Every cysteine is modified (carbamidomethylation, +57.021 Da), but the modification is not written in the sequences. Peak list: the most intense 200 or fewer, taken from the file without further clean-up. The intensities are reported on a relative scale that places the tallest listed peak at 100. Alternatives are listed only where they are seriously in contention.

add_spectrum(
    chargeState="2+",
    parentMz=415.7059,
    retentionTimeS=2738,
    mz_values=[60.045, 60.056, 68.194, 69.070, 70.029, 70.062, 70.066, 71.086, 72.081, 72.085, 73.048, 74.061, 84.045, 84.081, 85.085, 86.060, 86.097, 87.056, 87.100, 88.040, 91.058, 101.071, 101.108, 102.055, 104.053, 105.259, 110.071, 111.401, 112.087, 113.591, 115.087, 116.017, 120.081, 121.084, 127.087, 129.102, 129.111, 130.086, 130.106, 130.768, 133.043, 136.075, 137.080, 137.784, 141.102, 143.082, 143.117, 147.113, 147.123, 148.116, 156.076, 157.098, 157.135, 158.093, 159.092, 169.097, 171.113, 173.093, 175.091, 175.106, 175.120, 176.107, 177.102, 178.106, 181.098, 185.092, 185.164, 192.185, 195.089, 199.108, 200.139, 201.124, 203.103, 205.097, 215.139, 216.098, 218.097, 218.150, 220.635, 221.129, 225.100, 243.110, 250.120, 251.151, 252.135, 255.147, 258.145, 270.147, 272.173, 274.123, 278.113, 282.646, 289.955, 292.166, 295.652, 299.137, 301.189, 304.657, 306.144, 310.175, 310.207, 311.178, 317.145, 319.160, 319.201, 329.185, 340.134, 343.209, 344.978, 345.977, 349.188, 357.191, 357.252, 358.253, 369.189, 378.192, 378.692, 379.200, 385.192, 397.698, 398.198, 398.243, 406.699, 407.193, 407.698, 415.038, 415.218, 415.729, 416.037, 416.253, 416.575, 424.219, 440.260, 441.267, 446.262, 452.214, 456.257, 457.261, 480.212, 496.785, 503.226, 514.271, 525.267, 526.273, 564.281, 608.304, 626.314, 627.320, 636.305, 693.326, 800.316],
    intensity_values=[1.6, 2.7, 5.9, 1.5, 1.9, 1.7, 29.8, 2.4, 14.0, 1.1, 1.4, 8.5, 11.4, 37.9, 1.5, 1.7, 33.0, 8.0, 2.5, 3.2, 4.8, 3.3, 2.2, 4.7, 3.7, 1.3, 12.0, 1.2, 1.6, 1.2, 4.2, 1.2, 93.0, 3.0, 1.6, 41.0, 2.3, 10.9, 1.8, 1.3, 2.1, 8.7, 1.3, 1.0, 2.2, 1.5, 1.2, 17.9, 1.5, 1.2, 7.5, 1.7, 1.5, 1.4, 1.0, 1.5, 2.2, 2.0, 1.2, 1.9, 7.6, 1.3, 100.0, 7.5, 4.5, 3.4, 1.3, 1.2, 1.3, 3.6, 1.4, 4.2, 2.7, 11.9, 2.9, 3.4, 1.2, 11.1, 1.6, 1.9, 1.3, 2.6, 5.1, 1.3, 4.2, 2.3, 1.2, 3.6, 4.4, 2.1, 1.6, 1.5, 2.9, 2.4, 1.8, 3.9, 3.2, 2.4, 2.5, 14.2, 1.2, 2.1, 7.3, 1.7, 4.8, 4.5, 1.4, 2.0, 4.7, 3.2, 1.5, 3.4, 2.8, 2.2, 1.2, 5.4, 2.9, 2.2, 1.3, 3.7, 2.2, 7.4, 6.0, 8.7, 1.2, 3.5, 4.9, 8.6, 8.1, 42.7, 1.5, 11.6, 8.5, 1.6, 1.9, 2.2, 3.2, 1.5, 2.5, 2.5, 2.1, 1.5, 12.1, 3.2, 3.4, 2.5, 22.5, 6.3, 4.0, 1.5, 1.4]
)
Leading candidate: GFTTNYK
Confidence in the match: high, 99%
Close rivals: -
PTMs: none; Molecular formula: C38H55N9O12; Monoisotopic mass: 829.3970 Da; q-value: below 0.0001
Peak labels: 147.11 (y1), 310.18 (y2), 424.22 (y3), 525.27 (y4), 626.31 (y5), 205.10 (b2), 306.14 (b3), 407.19 (b4), 129.10 (y1-H2O), 130.09 (y1-NH3), 292.17 (y2-H2O), 608.30 (y5-H2O), 304.66 (y5-H2O(2+)), 378.19 (y6-H2O(2+)), 503.23 (b5-H2O), 177.10 (a2), 379.20 (a4), 406.70 (parent-H2O(2+)), 175.11 (TT-CO internal), 185.09 (TT-H2O internal), 203.10 (TT internal), 216.10 (TN internal), 250.12 (NY-CO internal), 278.11 (NY internal), 299.14 (TTN-H2O internal), 317.15 (TTN internal), 74.06 (T immonium), 84.08 (K-NH3 immonium), 87.06 (N immonium), 101.11 (K immonium), 120.08 (F immonium), 136.08 (Y immonium), 85.09 (K-NH3 immonium 13C), 121.08 (F immonium 13C), 130.11 (y1-H2O 13C), 137.08 (Y immonium 13C), 148.12 (y1 13C), 178.11 (a2 13C), 311.18 (y2 13C), 378.69 (y6-H2O(2+) 13C), 526.27 (y4 13C), 627.32 (y5 13C)

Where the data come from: Species in the dataset: Homo sapiens and Mus musculus. Cleavage enzyme: trypsin. Note that the instrument was Q Exactive.